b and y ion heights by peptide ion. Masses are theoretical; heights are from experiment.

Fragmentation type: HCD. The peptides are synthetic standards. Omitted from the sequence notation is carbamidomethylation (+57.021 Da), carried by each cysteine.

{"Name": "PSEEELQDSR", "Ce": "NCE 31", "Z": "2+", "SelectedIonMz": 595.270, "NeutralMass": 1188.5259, "data": [
  {"moz": 1092.480, "y": 100, "ann": "y9"},
  {"moz": 262.151, "y": 69, "ann": "y2"},
  {"moz": 1005.448, "y": 58, "ann": "y8"},
  {"moz": 876.406, "y": 40, "ann": "y7"},
  {"moz": 747.363, "y": 35, "ann": "y6"},
  {"moz": 618.321, "y": 32, "ann": "y5"},
  {"moz": 185.092, "y": 29, "ann": "b2"},
  {"moz": 505.237, "y": 22, "ann": "y4"},
  {"moz": 443.177, "y": 15, "ann": "b4"},
  {"moz": 314.135, "y": 14, "ann": "b3"},
  {"moz": 572.220, "y": 13, "ann": "b5"},
  {"moz": 928.389, "y": 13, "ann": "b8"},
  {"moz": 377.178, "y": 11, "ann": "y3"},
  {"moz": 685.304, "y": 6, "ann": "b6"},
  {"moz": 175.119, "y": 4, "ann": "y1"},
  {"moz": 813.362, "y": 3, "ann": "b7"},
  {"moz": 546.744, "y": 1, "ann": "y9(2+)"},
  {"moz": 1015.421, "y": 1, "ann": "b9"}
]}

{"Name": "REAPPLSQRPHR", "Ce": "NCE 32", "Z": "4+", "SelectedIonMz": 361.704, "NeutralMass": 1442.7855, "data": [
  {"moz": 357.188, "y": 100, "ann": "b3"},
  {"moz": 495.783, "y": 48, "ann": "y8(2+)"},
  {"moz": 390.715, "y": 34, "ann": "y6(2+)"},
  {"moz": 447.257, "y": 24, "ann": "y7(2+)"},
  {"moz": 175.119, "y": 23, "ann": "y1"},
  {"moz": 286.151, "y": 19, "ann": "b2"},
  {"moz": 454.241, "y": 15, "ann": "b4"},
  {"moz": 409.231, "y": 13, "ann": "y3"},
  {"moz": 227.624, "y": 4, "ann": "b4(2+)"},
  {"moz": 347.199, "y": 3, "ann": "y5(2+)"},
  {"moz": 544.310, "y": 2, "ann": "y9(2+)"},
  {"moz": 312.178, "y": 1, "ann": "y2"},
  {"moz": 283.169, "y": 1, "ann": "y4(2+)"},
  {"moz": 330.858, "y": 1, "ann": "y8(3+)"},
  {"moz": 363.209, "y": 1, "ann": "y9(3+)"},
  {"moz": 780.422, "y": 1, "ann": "y6"},
  {"moz": 179.098, "y": 1, "ann": "b3(2+)"},
  {"moz": 376.208, "y": 1, "ann": "b7(2+)"}
]}

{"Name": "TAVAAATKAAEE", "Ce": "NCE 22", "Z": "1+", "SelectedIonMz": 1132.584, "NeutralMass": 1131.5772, "data": [
  {"moz": 985.531, "y": 100, "ann": "b11"},
  {"moz": 856.489, "y": 84, "ann": "b10"},
  {"moz": 785.452, "y": 83, "ann": "b9"},
  {"moz": 714.414, "y": 31, "ann": "b8"},
  {"moz": 586.320, "y": 26, "ann": "b7"},
  {"moz": 648.320, "y": 23, "ann": "y6"},
  {"moz": 485.272, "y": 19, "ann": "b6"},
  {"moz": 547.272, "y": 16, "ann": "y5"},
  {"moz": 719.357, "y": 9, "ann": "y7"},
  {"moz": 414.235, "y": 9, "ann": "b5"},
  {"moz": 861.431, "y": 9, "ann": "y9"},
  {"moz": 790.394, "y": 8, "ann": "y8"},
  {"moz": 960.500, "y": 4, "ann": "y10"},
  {"moz": 343.198, "y": 3, "ann": "b4"}
]}

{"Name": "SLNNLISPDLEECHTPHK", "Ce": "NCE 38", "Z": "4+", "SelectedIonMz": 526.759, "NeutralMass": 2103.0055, "data": [
  {"moz": 542.293, "y": 100, "ann": "b5"},
  {"moz": 381.224, "y": 94, "ann": "y3"},
  {"moz": 201.123, "y": 74, "ann": "b2"},
  {"moz": 429.209, "y": 72, "ann": "b4"},
  {"moz": 284.172, "y": 43, "ann": "y2"},
  {"moz": 681.809, "y": 41, "ann": "y11(2+)"},
  {"moz": 633.283, "y": 31, "ann": "y10(2+)"},
  {"moz": 908.404, "y": 28, "ann": "y7"},
  {"moz": 1037.447, "y": 28, "ann": "y8"},
  {"moz": 384.182, "y": 27, "ann": "y9(3+)"},
  {"moz": 147.113, "y": 26, "ann": "y1"},
  {"moz": 482.272, "y": 23, "ann": "y4"},
  {"moz": 779.362, "y": 23, "ann": "y6"},
  {"moz": 575.769, "y": 21, "ann": "y9(2+)"},
  {"moz": 725.325, "y": 21, "ann": "y12(2+)"},
  {"moz": 315.166, "y": 19, "ann": "b3"},
  {"moz": 454.875, "y": 18, "ann": "y11(3+)"},
  {"moz": 1265.558, "y": 11, "ann": "y10"},
  {"moz": 1150.531, "y": 11, "ann": "y9"},
  {"moz": 619.331, "y": 11, "ann": "y5"},
  {"moz": 519.227, "y": 8, "ann": "y8(2+)"},
  {"moz": 655.377, "y": 6, "ann": "b6"},
  {"moz": 390.185, "y": 5, "ann": "y6(2+)"},
  {"moz": 310.169, "y": 2, "ann": "y5(2+)"}
]}

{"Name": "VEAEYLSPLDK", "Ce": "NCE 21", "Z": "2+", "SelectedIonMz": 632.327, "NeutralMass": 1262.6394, "data": [
  {"moz": 229.118, "y": 100, "ann": "b2"},
  {"moz": 1035.536, "y": 81, "ann": "y9"},
  {"moz": 559.309, "y": 49, "ann": "y5"},
  {"moz": 835.456, "y": 39, "ann": "y7"},
  {"moz": 672.393, "y": 35, "ann": "y6"},
  {"moz": 300.155, "y": 25, "ann": "b3"},
  {"moz": 429.198, "y": 23, "ann": "b4"},
  {"moz": 472.277, "y": 23, "ann": "y4"},
  {"moz": 964.499, "y": 20, "ann": "y8"},
  {"moz": 705.345, "y": 18, "ann": "b6"},
  {"moz": 592.261, "y": 14, "ann": "b5"},
  {"moz": 518.271, "y": 12, "ann": "y9(2+)"},
  {"moz": 1164.578, "y": 6, "ann": "y10"},
  {"moz": 582.793, "y": 6, "ann": "y10(2+)"},
  {"moz": 792.377, "y": 5, "ann": "b7"},
  {"moz": 262.140, "y": 4, "ann": "y2"},
  {"moz": 147.113, "y": 3, "ann": "y1"},
  {"moz": 418.232, "y": 1, "ann": "y7(2+)"},
  {"moz": 1117.541, "y": 1, "ann": "b10"},
  {"moz": 1002.514, "y": 1, "ann": "b9"},
  {"moz": 889.430, "y": 1, "ann": "b8"},
  {"moz": 375.224, "y": 1, "ann": "y3"},
  {"moz": 482.753, "y": 1, "ann": "y8(2+)"}
]}

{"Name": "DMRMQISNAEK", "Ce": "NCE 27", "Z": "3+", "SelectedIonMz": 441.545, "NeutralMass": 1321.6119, "data": [
  {"moz": 548.267, "y": 100, "ann": "y5"},
  {"moz": 147.113, "y": 84, "ann": "y1"},
  {"moz": 662.275, "y": 56, "ann": "b5"},
  {"moz": 538.779, "y": 42, "ann": "y9(2+)"},
  {"moz": 661.352, "y": 29, "ann": "y6"},
  {"moz": 534.216, "y": 21, "ann": "b4"},
  {"moz": 461.235, "y": 21, "ann": "y4"},
  {"moz": 403.176, "y": 20, "ann": "b3"},
  {"moz": 604.300, "y": 19, "ann": "y10(2+)"},
  {"moz": 331.641, "y": 13, "ann": "b5(2+)"},
  {"moz": 347.193, "y": 11, "ann": "y3"},
  {"moz": 247.075, "y": 5, "ann": "b2"},
  {"moz": 775.359, "y": 4, "ann": "b6"},
  {"moz": 789.410, "y": 4, "ann": "y7"},
  {"moz": 274.637, "y": 3, "ann": "y5(2+)"}
]}

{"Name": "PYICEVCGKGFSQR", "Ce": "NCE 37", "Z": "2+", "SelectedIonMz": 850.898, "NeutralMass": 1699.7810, "data": [
  {"moz": 261.123, "y": 100, "ann": "b2"},
  {"moz": 1327.588, "y": 63, "ann": "y11"},
  {"moz": 939.447, "y": 60, "ann": "y8"},
  {"moz": 1038.515, "y": 34, "ann": "y9"},
  {"moz": 779.416, "y": 33, "ann": "y7"},
  {"moz": 175.119, "y": 26, "ann": "y1"},
  {"moz": 1167.557, "y": 24, "ann": "y10"},
  {"moz": 1440.672, "y": 23, "ann": "y12"},
  {"moz": 594.299, "y": 21, "ann": "y5"},
  {"moz": 664.298, "y": 12, "ann": "y11(2+)"},
  {"moz": 663.281, "y": 8, "ann": "b5"},
  {"moz": 390.210, "y": 8, "ann": "y3"},
  {"moz": 390.212, "y": 8, "ann": "y7(2+)"},
  {"moz": 374.207, "y": 7, "ann": "b3"},
  {"moz": 722.394, "y": 5, "ann": "y6"},
  {"moz": 534.238, "y": 4, "ann": "b4"},
  {"moz": 720.840, "y": 4, "ann": "y12(2+)"},
  {"moz": 303.178, "y": 4, "ann": "y2"},
  {"moz": 537.278, "y": 3, "ann": "y4"}
]}

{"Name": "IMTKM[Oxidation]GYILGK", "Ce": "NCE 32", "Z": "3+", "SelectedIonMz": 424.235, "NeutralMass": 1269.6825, "data": [
  {"moz": 204.134, "y": 100, "ann": "y2"},
  {"moz": 317.218, "y": 59, "ann": "y3"},
  {"moz": 147.113, "y": 43, "ann": "y1"},
  {"moz": 797.423, "y": 37, "ann": "y7"},
  {"moz": 513.786, "y": 37, "ann": "y9(2+)"},
  {"moz": 463.262, "y": 34, "ann": "y8(2+)"},
  {"moz": 650.387, "y": 31, "ann": "y6"},
  {"moz": 579.307, "y": 27, "ann": "y10(2+)"},
  {"moz": 430.302, "y": 20, "ann": "y4"},
  {"moz": 245.132, "y": 11, "ann": "b2"},
  {"moz": 925.518, "y": 9, "ann": "y8"},
  {"moz": 593.366, "y": 7, "ann": "y5"},
  {"moz": 841.395, "y": 6, "ann": "b7"},
  {"moz": 1026.565, "y": 4, "ann": "y9"},
  {"moz": 399.215, "y": 3, "ann": "y7(2+)"},
  {"moz": 678.331, "y": 2, "ann": "b6"},
  {"moz": 159.113, "y": 2, "ann": "y3(2+)"}
]}

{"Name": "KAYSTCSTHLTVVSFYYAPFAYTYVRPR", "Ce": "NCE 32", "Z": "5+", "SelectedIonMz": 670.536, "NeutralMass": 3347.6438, "data": [
  {"moz": 670.859, "y": 100, "ann": "y11(2+)"},
  {"moz": 635.341, "y": 98, "ann": "y10(2+)"},
  {"moz": 752.391, "y": 27, "ann": "y12(2+)"},
  {"moz": 423.896, "y": 20, "ann": "y10(3+)"},
  {"moz": 586.814, "y": 17, "ann": "y9(2+)"},
  {"moz": 513.280, "y": 17, "ann": "y8(2+)"},
  {"moz": 768.380, "y": 14, "ann": "b14(2+)"},
  {"moz": 625.795, "y": 14, "ann": "b11(2+)"},
  {"moz": 833.922, "y": 12, "ann": "y13(2+)"},
  {"moz": 675.330, "y": 12, "ann": "b12(2+)"},
  {"moz": 724.864, "y": 10, "ann": "b13(2+)"},
  {"moz": 175.119, "y": 8, "ann": "y1"},
  {"moz": 841.914, "y": 8, "ann": "b15(2+)"},
  {"moz": 923.446, "y": 7, "ann": "b16(2+)"},
  {"moz": 575.271, "y": 6, "ann": "b10(2+)"},
  {"moz": 272.172, "y": 4, "ann": "y2"},
  {"moz": 518.729, "y": 4, "ann": "b9(2+)"},
  {"moz": 477.761, "y": 4, "ann": "y7(2+)"},
  {"moz": 954.516, "y": 4, "ann": "y7"},
  {"moz": 1025.553, "y": 3, "ann": "y8"},
  {"moz": 667.340, "y": 3, "ann": "y16(3+)"},
  {"moz": 200.139, "y": 3, "ann": "b2"},
  {"moz": 1172.621, "y": 2, "ann": "y9"},
  {"moz": 690.405, "y": 2, "ann": "y5"},
  {"moz": 396.230, "y": 2, "ann": "y6(2+)"},
  {"moz": 551.282, "y": 2, "ann": "b5"},
  {"moz": 363.203, "y": 2, "ann": "b3"}
]}

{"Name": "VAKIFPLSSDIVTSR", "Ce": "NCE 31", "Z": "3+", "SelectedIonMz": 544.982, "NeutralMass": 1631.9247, "data": [
  {"moz": 462.267, "y": 100, "ann": "y4"},
  {"moz": 864.442, "y": 50, "ann": "y8"},
  {"moz": 363.199, "y": 46, "ann": "y3"},
  {"moz": 575.351, "y": 41, "ann": "y5"},
  {"moz": 690.378, "y": 34, "ann": "y6"},
  {"moz": 559.360, "y": 30, "ann": "b5"},
  {"moz": 777.410, "y": 28, "ann": "y7"},
  {"moz": 328.710, "y": 25, "ann": "b6(2+)"},
  {"moz": 1058.588, "y": 22, "ann": "b10"},
  {"moz": 769.497, "y": 14, "ann": "b7"},
  {"moz": 656.413, "y": 9, "ann": "b6"},
  {"moz": 171.113, "y": 8, "ann": "b2"},
  {"moz": 412.292, "y": 8, "ann": "b4"},
  {"moz": 262.151, "y": 8, "ann": "y2"},
  {"moz": 537.793, "y": 7, "ann": "y10(2+)"},
  {"moz": 175.119, "y": 6, "ann": "y1"},
  {"moz": 529.798, "y": 5, "ann": "b10(2+)"},
  {"moz": 856.529, "y": 5, "ann": "b8"},
  {"moz": 385.252, "y": 4, "ann": "b7(2+)"},
  {"moz": 977.526, "y": 4, "ann": "y9"},
  {"moz": 428.768, "y": 3, "ann": "b8(2+)"},
  {"moz": 299.208, "y": 3, "ann": "b3"},
  {"moz": 1074.579, "y": 3, "ann": "y10"},
  {"moz": 767.435, "y": 3, "ann": "y14(2+)"},
  {"moz": 1171.672, "y": 3, "ann": "b11"},
  {"moz": 731.917, "y": 2, "ann": "y13(2+)"},
  {"moz": 288.179, "y": 2, "ann": "y5(2+)"},
  {"moz": 231.637, "y": 2, "ann": "y4(2+)"},
  {"moz": 611.327, "y": 2, "ann": "y11(2+)"},
  {"moz": 586.340, "y": 1, "ann": "b11(2+)"},
  {"moz": 943.561, "y": 1, "ann": "b9"},
  {"moz": 1221.647, "y": 1, "ann": "y11"},
  {"moz": 389.209, "y": 1, "ann": "y7(2+)"},
  {"moz": 432.725, "y": 1, "ann": "y8(2+)"},
  {"moz": 472.284, "y": 1, "ann": "b9(2+)"}
]}

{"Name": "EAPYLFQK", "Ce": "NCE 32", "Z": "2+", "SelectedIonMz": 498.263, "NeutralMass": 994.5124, "data": [
  {"moz": 398.224, "y": 100, "ann": "y6(2+)"},
  {"moz": 698.387, "y": 40, "ann": "y5"},
  {"moz": 795.440, "y": 39, "ann": "y6"},
  {"moz": 535.324, "y": 38, "ann": "y4"},
  {"moz": 422.240, "y": 32, "ann": "y3"},
  {"moz": 147.113, "y": 20, "ann": "y1"},
  {"moz": 275.171, "y": 16, "ann": "y2"},
  {"moz": 201.087, "y": 10, "ann": "b2"}
]}

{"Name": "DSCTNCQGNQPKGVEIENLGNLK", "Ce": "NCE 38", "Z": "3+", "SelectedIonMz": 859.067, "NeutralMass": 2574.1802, "data": [
  {"moz": 431.261, "y": 100, "ann": "y4"},
  {"moz": 147.113, "y": 92, "ann": "y1"},
  {"moz": 260.197, "y": 66, "ann": "y2"},
  {"moz": 203.066, "y": 60, "ann": "b2"},
  {"moz": 658.388, "y": 58, "ann": "y6"},
  {"moz": 544.345, "y": 56, "ann": "y5"},
  {"moz": 1185.647, "y": 56, "ann": "y11"},
  {"moz": 1029.557, "y": 53, "ann": "y9"},
  {"moz": 374.240, "y": 48, "ann": "y3"},
  {"moz": 1410.795, "y": 45, "ann": "y13"},
  {"moz": 363.097, "y": 36, "ann": "b3"},
  {"moz": 900.515, "y": 35, "ann": "y8"},
  {"moz": 787.431, "y": 34, "ann": "y7"},
  {"moz": 657.375, "y": 30, "ann": "y12(2+)"}
]}